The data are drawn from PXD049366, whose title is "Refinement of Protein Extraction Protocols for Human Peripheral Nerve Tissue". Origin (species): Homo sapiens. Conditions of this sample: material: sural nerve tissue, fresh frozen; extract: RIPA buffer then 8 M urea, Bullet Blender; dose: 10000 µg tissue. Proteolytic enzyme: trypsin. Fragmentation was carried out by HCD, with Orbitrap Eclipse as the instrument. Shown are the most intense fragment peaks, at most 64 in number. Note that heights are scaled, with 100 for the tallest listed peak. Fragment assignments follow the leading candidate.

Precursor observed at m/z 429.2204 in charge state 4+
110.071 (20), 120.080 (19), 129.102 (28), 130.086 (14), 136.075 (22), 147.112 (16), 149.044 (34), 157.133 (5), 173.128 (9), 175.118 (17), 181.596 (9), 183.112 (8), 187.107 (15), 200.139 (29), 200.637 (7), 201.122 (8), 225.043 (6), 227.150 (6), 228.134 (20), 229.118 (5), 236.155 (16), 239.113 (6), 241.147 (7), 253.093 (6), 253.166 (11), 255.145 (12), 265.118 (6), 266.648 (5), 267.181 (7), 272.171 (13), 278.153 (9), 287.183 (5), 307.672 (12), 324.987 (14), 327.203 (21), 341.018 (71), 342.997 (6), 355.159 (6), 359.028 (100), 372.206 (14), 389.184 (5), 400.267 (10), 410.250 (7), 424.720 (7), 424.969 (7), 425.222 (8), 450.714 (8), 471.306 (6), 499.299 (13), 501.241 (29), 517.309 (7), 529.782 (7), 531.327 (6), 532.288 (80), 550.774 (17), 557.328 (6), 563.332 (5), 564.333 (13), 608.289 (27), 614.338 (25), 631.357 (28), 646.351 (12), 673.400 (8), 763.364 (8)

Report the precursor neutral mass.
The calculation (m/z − 1.00728) × 4 returns 1712.852 Da.

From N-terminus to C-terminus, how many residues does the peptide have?
Residue count: 15.

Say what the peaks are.
147.112 -> y(1); 278.153 -> y(2); 763.364 -> y(6); 450.714 -> y(7)++; 501.241 -> y(8)++; 550.774 -> y(9)++; 608.289 -> y(10)++; 499.299 -> b(5); 129.102 -> y(1)-H2O; 130.086 -> y(1)-NH3; 389.184 -> y(3)-H2O; 253.166 -> b(2)-NH3; 410.250 -> b(4)-H2O; 241.147 -> b(5)-H2O++; 471.306 -> a(5); 424.720 -> parent-H2O++++; 424.969 -> parent-NH3++++; 110.071 -> Imm-H; 425.222 -> parent-NH3++++ M+1

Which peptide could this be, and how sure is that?
LRGTADVTHDLQEMK
Estimated confidence: confident